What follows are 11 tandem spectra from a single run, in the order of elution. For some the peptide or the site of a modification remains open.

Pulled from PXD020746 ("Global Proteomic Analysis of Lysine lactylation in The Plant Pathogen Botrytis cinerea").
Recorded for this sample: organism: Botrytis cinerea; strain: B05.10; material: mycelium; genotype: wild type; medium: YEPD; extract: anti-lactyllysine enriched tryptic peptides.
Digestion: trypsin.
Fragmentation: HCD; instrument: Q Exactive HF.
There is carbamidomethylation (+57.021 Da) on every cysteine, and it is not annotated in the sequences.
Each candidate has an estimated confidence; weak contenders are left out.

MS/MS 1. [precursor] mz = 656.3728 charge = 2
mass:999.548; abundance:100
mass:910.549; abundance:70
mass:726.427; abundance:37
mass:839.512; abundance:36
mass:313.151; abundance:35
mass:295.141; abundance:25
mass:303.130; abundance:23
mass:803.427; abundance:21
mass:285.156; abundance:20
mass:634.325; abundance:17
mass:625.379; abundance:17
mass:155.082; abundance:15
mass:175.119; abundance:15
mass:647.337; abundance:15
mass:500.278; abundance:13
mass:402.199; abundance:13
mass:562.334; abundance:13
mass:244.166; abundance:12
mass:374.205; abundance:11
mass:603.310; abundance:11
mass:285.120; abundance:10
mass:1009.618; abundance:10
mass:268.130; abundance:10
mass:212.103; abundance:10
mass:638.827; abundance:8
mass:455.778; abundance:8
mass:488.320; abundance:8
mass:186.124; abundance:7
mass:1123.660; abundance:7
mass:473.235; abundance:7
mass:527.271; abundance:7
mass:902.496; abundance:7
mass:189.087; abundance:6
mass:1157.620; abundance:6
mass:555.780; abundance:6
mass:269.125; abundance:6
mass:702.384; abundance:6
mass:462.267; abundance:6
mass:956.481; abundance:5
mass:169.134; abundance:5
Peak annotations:
175.119 y1+ +R
488.320 y3+ +K[+86.0368]V
625.379 y4+ +H
726.427 y5+ +T
839.512 y6+ +L
910.549 y7+ +A
455.778 y7++
1009.618 y8+ +V
1123.660 y9+ +N
562.334 y9++
189.087 b2+ +ST
303.130 b3+ +N
402.199 b4+ +V
473.235 b5+ +A
285.120 b3-H2O+
374.205 a4+
285.156 internal-NVA
Shortlist:
- STNVALTHK[+86.0368]VR [probable]
Monoisotopic mass: 1310.7306 Da; Residues whose order the peaks leave open: S1-T2, K9-V10

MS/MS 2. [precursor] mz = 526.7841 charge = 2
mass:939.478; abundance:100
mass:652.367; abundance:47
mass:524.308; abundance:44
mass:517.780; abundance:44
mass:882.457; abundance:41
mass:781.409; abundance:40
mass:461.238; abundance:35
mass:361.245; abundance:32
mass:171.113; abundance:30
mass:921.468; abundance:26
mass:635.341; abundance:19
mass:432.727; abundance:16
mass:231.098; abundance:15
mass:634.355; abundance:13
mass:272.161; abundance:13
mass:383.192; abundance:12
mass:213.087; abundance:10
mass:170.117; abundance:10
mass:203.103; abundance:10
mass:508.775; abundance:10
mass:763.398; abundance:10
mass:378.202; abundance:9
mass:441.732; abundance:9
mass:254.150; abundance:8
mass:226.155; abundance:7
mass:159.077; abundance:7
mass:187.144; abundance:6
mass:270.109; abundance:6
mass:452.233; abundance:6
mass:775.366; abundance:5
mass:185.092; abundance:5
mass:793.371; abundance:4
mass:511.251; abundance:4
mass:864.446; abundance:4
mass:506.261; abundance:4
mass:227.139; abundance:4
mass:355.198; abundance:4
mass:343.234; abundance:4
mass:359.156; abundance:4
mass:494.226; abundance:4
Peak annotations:
361.245 y2+ +K[+86.0368]K
524.308 y3+ +Y
652.367 y4+ +Q
781.409 y5+ +E
882.457 y6+ +T
441.732 y6++
939.478 y7+ +G
171.113 b2+ +LG
272.161 b3+ +T
343.234 y2-H2O+
634.355 y4-H2O+
635.341 y4-NH3+
763.398 y5-H2O+
864.446 y6-H2O+
432.727 y6-H2O++
921.468 y7-H2O+
461.238 y7-H2O++
254.150 b3-H2O+
383.192 b4-H2O+
511.251 b5-H2O+
517.780 parent-H2O++
159.077 internal-GT
203.103 internal-TE-CO
213.087 internal-TE-H2O
231.098 internal-TE
359.156 internal-TEQ
378.202 internal-YK[+86.0368]
506.261 internal-QYK[+86.0368]
Shortlist:
- LGTEQYK[+86.0368]K [probable]
Monoisotopic mass: 1051.5550 Da; Residues whose order the peaks leave open: K7-K8

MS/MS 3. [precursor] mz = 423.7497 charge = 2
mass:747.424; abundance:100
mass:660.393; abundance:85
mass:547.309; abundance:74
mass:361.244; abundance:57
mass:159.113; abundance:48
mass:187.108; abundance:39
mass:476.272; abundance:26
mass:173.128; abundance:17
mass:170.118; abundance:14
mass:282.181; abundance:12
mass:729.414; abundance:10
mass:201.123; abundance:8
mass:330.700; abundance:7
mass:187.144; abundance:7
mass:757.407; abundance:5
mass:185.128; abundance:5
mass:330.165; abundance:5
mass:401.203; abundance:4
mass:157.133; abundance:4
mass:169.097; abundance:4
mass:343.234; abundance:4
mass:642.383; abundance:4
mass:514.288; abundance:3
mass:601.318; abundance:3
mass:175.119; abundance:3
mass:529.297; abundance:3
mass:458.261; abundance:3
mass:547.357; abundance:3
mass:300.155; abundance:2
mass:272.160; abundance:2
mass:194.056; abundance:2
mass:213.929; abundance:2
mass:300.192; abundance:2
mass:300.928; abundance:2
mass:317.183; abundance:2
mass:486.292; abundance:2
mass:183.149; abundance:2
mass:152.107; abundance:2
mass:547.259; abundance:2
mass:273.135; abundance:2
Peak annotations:
361.244 y2+ +K[+86.0368]K
476.272 y3+ +D
547.309 y4+ +A
660.393 y5+ +L
330.700 y5++
747.424 y6+ +S
187.108 b2+ +VS
300.192 b3+ +L
343.234 y2-H2O+
458.261 y3-H2O+
529.297 y4-H2O+
642.383 y5-H2O+
729.414 y6-H2O+
169.097 b2-H2O+
282.181 b3-H2O+
159.113 a2+
157.133 internal-LA-CO
173.128 internal-SL-CO
185.128 internal-LA
201.123 internal-SL
272.160 internal-SLA
300.155 internal-LAD
330.165 internal-DK[+86.0368]
401.203 internal-ADK[+86.0368]
514.288 internal-LADK[+86.0368]
Shortlist:
- VSLADK[+86.0368]K [likely]
- VSLADKK[+86.0368] [unlikely]

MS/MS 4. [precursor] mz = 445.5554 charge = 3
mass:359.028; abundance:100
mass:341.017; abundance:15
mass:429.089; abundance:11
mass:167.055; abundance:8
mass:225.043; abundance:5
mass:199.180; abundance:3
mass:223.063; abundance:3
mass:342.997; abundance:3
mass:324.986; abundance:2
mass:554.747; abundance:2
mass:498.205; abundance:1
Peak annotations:
498.205 y3+ +CYR
554.747 y9++
199.180 a2+
Shortlist:
- LLLSEGHSCYR [possible]

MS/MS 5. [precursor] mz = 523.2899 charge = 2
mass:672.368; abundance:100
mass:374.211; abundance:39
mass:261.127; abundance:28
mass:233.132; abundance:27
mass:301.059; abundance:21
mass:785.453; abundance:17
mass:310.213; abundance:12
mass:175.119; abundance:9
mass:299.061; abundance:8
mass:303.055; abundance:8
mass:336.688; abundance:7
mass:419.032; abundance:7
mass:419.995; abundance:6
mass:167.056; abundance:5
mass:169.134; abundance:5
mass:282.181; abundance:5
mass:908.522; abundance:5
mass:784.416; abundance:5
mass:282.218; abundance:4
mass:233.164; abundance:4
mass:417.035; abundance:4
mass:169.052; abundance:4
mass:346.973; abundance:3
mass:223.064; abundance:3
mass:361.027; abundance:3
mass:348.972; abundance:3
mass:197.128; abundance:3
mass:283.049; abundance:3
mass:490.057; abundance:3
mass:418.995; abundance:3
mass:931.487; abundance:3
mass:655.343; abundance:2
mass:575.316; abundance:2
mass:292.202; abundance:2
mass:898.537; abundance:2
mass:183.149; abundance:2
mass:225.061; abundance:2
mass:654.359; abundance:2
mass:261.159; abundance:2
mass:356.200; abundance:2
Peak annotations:
175.119 y1+ +R
575.316 y4+ +K[+86.0368]AD
672.368 y5+ +P
336.688 y5++
785.453 y6+ +I
898.537 y7+ +L
261.127 b2+ +M[+15.9949]L
374.211 b3+ +I
654.359 y5-H2O+
655.343 y5-NH3+
197.128 b2-CH4SO+
310.213 b3-CH4SO+
356.200 b3-H2O+
233.132 a2+
Shortlist:
- M[+15.9949]LIPK[+86.0368]ADR [probable]
Monoisotopic mass: 1044.5638 Da; Residues whose order the peaks leave open: K5-D7

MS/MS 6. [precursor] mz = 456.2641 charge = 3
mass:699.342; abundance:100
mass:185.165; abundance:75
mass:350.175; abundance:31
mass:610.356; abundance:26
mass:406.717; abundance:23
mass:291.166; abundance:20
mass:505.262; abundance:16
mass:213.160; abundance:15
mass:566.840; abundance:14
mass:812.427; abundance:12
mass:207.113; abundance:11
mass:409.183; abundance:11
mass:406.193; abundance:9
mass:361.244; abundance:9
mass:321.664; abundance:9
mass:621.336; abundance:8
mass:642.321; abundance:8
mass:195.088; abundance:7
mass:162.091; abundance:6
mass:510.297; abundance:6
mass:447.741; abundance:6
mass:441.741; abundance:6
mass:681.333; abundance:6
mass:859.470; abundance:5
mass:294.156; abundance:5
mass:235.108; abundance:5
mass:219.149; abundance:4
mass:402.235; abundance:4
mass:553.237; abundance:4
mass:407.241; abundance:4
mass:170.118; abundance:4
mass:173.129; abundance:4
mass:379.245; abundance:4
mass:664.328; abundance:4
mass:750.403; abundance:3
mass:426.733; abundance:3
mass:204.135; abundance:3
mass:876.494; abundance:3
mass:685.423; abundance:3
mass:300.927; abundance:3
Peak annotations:
361.244 y2+ +K[+86.0368]K
750.403 y5+ +PYE
510.297 y7++ +LR
566.840 y8++ +L
610.356 y9++ +S
407.241 y9+++
235.108 b2+ +FS
207.113 a2+
Shortlist:
- FSLLRPYEK[+86.0368]K [likely]
- FSLLRPYEKK[+86.0368] [unlikely]

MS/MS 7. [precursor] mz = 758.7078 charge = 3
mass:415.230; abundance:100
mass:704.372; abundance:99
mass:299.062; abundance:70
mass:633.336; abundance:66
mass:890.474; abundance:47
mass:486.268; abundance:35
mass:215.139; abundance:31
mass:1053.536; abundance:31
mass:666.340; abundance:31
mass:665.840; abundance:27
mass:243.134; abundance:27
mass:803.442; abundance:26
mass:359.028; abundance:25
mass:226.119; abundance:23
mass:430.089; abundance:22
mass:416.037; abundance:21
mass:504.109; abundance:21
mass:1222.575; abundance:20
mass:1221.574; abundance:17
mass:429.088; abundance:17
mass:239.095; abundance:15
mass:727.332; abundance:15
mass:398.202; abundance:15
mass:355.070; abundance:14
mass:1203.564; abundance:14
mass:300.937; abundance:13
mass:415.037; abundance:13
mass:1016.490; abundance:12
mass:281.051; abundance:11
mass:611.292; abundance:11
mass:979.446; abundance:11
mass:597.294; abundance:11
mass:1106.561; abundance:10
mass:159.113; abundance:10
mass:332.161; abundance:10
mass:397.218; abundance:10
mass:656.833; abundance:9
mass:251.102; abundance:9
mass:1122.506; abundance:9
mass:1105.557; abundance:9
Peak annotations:
415.230 y4+
486.268 y5+ +A
633.336 y6+ +F
704.372 y7+ +A
803.442 y8+ +V
890.474 y9+ +S
1053.536 y10+ +Y
1016.490 y19++
243.134 b2+ +LE
1122.506 b10+
1221.574 b11+ +V
611.292 b11++
397.218 y4-H2O+
398.202 y4-NH3+
1203.564 b11-H2O+
727.332 b13-H2O++
215.139 a2+
251.102 internal-YS
1222.575 b11+ 13C
Shortlist:
- LEGPDGHK[+86.0368]DSVYSVAFAPNGK [possible]

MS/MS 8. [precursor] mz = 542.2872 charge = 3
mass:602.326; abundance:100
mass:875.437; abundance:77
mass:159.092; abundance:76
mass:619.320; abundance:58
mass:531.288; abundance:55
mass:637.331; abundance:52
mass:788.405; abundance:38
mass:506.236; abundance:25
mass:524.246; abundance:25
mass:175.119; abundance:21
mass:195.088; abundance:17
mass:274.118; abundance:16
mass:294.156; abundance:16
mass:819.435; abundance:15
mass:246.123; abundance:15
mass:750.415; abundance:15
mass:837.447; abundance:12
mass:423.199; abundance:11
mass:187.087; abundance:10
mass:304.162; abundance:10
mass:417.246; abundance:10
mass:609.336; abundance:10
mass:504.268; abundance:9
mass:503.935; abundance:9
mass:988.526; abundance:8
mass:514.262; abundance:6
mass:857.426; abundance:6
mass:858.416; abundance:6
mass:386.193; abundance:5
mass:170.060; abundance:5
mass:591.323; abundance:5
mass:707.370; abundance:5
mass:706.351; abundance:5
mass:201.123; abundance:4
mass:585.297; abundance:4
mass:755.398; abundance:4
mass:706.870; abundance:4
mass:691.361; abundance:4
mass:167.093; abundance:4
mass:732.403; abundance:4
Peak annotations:
175.119 y1+ +R
304.162 y2+ +E
417.246 y3+ +L
531.288 y4+ +N
602.326 y5+ +A
788.405 y6+ +W
875.437 y7+ +S
988.526 y8+ +I
195.088 b2+ +GH
294.156 b3+ +V
423.199 b4+ +E
524.246 b5+ +T
637.331 b6+ +I
750.415 b7+ +I
837.447 b8+ +S
514.262 y4-NH3+
585.297 y5-NH3+
386.193 y6-NH3++
857.426 y7-H2O+
858.416 y7-NH3+
707.370 y12-NH3++
506.236 b5-H2O+
619.320 b6-H2O+
732.403 b7-H2O+
819.435 b8-H2O+
167.093 a2+
609.336 a6+
201.123 internal-IS
246.123 internal-SW-CO
274.118 internal-SW
159.092 imm(W)
Shortlist:
- GHVETIISWANLER [confident]
Monoisotopic mass: 1623.8369 Da; Specificity: one end was not made by the enzyme; Residues whose order the peaks leave open: G1-H2

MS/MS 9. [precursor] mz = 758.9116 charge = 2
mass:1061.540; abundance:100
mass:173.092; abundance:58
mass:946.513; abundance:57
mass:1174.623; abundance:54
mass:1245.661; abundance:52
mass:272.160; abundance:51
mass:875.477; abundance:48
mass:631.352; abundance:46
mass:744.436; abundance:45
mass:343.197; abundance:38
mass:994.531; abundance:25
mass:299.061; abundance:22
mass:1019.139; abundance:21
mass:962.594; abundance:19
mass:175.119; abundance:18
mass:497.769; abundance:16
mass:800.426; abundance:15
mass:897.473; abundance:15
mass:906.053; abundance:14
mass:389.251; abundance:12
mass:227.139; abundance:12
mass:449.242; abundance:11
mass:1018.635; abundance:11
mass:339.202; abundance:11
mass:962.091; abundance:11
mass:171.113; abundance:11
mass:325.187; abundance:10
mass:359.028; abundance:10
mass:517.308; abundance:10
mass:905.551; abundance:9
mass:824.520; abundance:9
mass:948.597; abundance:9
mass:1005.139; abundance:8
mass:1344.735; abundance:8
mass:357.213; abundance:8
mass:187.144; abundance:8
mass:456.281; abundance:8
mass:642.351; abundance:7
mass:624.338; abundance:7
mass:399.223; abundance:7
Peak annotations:
175.119 y1+ +R
389.251 y2+ +K[+86.0368]
517.308 y3+ +Q
631.352 y4+ +N
744.436 y5+ +L
875.477 y6+ +M
946.513 y7+ +A
1061.540 y8+ +D
1174.623 y9+ +L
1245.661 y10+ +A
1344.735 y11+ +V
173.092 b2+ +TA
272.160 b3+ +V
343.197 b4+ +A
456.281 b5+ +L
642.351 b7+ +DA
325.187 b4-H2O+
624.338 b7-H2O+
171.113 internal-AV
399.223 internal-VALD
Shortlist:
- TAVALDAMLNQK[+86.0368]R [probable]
Monoisotopic mass: 1515.8079 Da; Residues whose order the peaks leave open: T1-A2

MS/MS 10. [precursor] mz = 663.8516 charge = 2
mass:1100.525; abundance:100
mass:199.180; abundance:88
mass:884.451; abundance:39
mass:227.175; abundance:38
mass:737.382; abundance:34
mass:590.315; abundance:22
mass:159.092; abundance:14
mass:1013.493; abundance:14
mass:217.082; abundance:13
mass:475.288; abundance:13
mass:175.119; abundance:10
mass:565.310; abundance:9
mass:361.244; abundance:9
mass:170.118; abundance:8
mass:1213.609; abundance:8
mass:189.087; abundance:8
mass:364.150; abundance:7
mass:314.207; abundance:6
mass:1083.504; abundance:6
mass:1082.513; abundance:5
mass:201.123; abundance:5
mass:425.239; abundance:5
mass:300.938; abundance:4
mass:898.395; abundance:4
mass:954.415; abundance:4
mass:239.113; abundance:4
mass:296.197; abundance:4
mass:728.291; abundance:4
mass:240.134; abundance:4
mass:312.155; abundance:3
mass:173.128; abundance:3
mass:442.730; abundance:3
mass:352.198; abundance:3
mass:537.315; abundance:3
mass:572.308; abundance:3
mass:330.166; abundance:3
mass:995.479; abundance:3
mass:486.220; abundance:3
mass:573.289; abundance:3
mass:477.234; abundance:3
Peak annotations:
361.244 y2+ +K[+86.0368]K
475.288 y3+ +N
884.451 y6+ +FFD
442.730 y6++
1013.493 y7+ +E
1100.525 y8+ +S
1213.609 y9+ +L
227.175 b2+ +LL
314.207 b3+ +S
590.315 b5+ +EF
737.382 b6+ +F
573.289 y4-NH3+
995.479 y7-H2O+
1082.513 y8-H2O+
1083.504 y8-NH3+
296.197 b3-H2O+
425.239 b4-H2O+
572.308 b5-H2O+
199.180 a2+
173.128 internal-LS-CO
189.087 internal-SE-CO
201.123 internal-LS
217.082 internal-SE
312.155 internal-LSE-H2O
330.166 internal-LSE
364.150 internal-SEF
477.234 internal-LSEF
Shortlist:
- LLSEFFDNK[+86.0368]K [probable]
- LLSEFFDNKK[+86.0368] [unlikely]
Monoisotopic mass: 1325.6867 Da; Residues whose order the peaks leave open: K9-K10

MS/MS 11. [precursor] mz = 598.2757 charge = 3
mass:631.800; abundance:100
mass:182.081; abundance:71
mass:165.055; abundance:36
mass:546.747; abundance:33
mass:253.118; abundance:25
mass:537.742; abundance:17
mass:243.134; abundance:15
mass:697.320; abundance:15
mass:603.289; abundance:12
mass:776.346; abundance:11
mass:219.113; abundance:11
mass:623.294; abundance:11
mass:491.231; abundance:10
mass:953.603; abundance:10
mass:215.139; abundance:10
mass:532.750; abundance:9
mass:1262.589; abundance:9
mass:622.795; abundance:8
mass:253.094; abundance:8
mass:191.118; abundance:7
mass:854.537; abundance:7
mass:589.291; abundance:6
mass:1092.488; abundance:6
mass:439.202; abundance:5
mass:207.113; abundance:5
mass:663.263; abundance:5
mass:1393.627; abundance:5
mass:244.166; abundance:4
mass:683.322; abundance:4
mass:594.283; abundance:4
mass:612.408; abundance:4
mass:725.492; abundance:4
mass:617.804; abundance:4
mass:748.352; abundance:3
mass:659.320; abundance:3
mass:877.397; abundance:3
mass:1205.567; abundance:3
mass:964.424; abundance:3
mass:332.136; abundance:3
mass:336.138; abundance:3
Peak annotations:
182.081 y1+ +Y
253.118 y2+ +A
253.094 b2+ +HD
663.263 b5+ +WSH
332.136 b5++
776.346 b6+ +I
877.397 b7+ +T
439.202 b7++
964.424 b8+ +S
1092.488 b9+ +Q
546.747 b9++
1205.567 b10+ +I
603.289 b10++
1262.589 b11+ +G
631.800 b11++
1393.627 b12+ +M
697.320 b12++
537.742 b9-H2O++
594.283 b10-H2O++
622.795 b11-H2O++
748.352 a6+
191.118 internal-FA-CO
215.139 internal-IT
219.113 internal-FA
336.138 internal-GMF
623.294 b11-H2O++ 13C
Shortlist:
- HDWSHITSQIGMFAY [confident]
Monoisotopic mass: 1791.8039 Da; Specificity: one end was not made by the enzyme; Residues whose order the peaks leave open: H1-D2, W3-H5